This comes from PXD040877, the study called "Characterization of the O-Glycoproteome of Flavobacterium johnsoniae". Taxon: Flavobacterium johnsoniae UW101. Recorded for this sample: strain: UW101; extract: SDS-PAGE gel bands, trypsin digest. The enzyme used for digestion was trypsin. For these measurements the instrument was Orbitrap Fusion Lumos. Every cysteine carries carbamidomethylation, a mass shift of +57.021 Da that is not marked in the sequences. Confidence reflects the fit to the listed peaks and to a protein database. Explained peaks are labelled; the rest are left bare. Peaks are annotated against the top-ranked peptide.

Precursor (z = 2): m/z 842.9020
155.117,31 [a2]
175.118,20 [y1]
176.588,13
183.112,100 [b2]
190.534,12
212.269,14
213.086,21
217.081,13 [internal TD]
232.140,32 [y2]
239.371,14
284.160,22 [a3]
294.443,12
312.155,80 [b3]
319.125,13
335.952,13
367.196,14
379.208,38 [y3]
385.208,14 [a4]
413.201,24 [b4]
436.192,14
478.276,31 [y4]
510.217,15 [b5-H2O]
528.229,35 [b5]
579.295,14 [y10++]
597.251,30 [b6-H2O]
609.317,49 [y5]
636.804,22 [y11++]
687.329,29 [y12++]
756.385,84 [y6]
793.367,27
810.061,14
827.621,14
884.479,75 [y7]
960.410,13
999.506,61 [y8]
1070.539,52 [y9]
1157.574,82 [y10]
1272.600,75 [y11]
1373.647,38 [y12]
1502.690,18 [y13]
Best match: (+26.02)-VGETDSADKFMVFGR, fair
Neutral mass: 1683.789 Da